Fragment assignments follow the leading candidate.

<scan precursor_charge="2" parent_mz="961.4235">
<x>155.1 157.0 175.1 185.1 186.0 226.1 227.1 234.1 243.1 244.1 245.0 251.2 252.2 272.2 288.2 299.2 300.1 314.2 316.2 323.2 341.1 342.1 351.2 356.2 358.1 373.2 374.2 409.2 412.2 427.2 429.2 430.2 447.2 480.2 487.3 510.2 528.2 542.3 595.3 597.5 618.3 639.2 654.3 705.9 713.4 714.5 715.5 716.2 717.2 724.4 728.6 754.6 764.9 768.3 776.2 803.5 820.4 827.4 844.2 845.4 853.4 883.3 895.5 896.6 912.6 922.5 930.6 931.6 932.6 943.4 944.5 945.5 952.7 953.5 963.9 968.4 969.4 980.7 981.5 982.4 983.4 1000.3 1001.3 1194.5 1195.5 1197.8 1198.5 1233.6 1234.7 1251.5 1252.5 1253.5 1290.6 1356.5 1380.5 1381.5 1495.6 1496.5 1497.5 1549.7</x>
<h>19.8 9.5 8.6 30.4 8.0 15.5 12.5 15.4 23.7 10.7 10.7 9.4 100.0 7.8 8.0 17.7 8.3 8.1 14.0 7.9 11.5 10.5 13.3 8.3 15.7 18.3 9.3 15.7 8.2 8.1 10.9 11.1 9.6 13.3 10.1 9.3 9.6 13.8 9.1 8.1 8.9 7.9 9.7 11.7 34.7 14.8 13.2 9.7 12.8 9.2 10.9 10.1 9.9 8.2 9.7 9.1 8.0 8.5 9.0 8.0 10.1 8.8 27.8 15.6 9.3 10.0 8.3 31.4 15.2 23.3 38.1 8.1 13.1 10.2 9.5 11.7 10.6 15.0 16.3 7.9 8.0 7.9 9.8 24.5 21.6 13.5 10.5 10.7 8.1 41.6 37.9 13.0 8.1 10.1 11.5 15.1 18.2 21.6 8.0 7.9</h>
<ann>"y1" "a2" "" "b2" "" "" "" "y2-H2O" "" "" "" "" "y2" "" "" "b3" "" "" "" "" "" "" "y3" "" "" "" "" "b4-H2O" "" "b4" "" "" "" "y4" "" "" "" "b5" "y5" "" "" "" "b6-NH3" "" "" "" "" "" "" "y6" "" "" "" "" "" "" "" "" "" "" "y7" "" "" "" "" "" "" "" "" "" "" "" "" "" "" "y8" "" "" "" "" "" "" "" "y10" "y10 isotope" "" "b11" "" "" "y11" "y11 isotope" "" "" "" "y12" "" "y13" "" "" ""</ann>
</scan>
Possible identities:
#1 LANQDEGPEDEEDEVPK[+8.0142] | very high, 99%
Modifications: a heavy SILAC label on K17; Formula: C72[13C]6H120N18[15N]2O36; Precursor mass error: +0.4 ppm; Explained intensity: 34%; From protein: Coiled-coil and C2 domain-containing protein 1A (CC2D1A, Q6P1N0); Residues: 435-451; Species: Homo sapiens; Neutral mass: 1920.832 Da

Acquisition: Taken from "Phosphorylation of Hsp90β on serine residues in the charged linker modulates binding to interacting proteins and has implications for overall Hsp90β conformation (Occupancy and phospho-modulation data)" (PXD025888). Species: Homo sapiens. Acquisition instrument: Orbitrap Fusion. Fragment masses are of low resolution, good to about 0.5 m/z.